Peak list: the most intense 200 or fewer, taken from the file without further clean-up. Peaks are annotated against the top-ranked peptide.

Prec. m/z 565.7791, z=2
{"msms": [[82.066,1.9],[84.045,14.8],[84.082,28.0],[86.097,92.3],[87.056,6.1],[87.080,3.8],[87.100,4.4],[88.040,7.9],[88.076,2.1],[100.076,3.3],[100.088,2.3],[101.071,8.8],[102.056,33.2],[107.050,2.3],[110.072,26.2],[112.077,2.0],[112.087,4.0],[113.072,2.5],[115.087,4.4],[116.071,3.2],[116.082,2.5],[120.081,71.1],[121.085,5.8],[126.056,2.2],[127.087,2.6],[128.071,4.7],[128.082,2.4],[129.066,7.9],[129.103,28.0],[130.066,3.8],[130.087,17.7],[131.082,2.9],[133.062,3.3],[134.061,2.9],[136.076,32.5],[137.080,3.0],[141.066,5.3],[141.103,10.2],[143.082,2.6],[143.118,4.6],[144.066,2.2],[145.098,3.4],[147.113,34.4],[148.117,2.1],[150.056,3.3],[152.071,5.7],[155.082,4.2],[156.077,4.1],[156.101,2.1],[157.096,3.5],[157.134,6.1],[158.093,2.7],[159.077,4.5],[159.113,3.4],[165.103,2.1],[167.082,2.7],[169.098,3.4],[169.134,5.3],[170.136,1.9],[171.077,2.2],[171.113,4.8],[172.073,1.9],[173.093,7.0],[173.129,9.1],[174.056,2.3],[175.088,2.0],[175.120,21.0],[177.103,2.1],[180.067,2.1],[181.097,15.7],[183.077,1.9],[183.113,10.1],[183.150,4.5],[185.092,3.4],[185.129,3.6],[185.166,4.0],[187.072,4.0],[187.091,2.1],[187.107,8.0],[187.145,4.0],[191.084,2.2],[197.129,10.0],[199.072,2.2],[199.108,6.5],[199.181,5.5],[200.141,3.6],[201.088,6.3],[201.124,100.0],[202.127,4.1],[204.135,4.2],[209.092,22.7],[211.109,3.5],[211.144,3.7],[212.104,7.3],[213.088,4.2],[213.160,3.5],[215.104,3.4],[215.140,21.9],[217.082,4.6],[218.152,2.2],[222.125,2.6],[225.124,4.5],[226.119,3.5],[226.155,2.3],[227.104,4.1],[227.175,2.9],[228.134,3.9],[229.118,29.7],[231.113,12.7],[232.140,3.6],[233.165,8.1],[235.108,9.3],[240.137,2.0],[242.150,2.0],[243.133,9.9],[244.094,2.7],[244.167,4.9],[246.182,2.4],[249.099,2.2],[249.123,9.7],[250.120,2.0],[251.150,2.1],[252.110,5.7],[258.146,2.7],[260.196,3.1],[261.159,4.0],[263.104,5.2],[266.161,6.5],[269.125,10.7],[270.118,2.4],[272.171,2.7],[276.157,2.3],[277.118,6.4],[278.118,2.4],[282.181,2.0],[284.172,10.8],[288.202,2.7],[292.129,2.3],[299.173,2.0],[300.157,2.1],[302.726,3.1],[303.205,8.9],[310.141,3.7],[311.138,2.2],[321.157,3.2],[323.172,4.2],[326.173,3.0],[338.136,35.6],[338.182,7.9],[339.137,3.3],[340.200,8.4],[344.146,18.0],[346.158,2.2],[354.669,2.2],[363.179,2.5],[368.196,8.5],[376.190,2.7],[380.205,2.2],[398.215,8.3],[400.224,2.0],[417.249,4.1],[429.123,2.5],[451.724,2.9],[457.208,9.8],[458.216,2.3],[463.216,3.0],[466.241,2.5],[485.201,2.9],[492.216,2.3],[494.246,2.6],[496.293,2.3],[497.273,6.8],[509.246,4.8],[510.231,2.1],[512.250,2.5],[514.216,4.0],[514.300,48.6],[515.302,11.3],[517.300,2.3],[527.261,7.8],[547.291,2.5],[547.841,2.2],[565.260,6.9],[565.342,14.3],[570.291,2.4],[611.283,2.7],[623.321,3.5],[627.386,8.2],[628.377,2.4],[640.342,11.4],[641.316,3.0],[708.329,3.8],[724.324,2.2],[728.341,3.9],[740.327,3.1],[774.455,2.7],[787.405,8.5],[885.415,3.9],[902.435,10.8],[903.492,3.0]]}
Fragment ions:
y1 147.113
y2 284.172
y3 398.215
y4 527.261
y5 640.342
y6 787.405
y7 902.435
y7^2 451.724
b2 229.118
b3 344.146
y1-H2O 129.103
y1-NH3 130.087
y2-H2O 266.161
y3-H2O 380.205
y4-H2O 509.246
y4-NH3 510.231
y5-NH3 623.321
y7-NH3 885.415
b2-H2O 211.109
a1 88.040
a2 201.124
LDF internal 376.190
E-H2O immonium 84.045
K-NH3 immonium 84.082
L/I immonium 86.097
N immonium 87.056
E immonium 102.056
H immonium 110.072
F immonium 120.081
L/I immonium iso1 87.100
F immonium iso1 121.085
y1 iso1 148.117
a2 iso1 202.127
Peptide call: DLDFLENHK
ID confidence: 99%
Other contenders: -
Calculated mass: 1129.5404 Da; Mass error: +2.9 ppm; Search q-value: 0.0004; Protein: PIPK domain-containing protein (ppk-1, O01759); Neutral mass: 1129.544 Da

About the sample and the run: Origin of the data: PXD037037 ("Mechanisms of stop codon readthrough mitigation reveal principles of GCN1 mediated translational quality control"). Organisms in this study: Caenorhabditis elegans and Homo sapiens. The peptides come from proteins digested with trypsin. Setup: Q Exactive HF, HCD.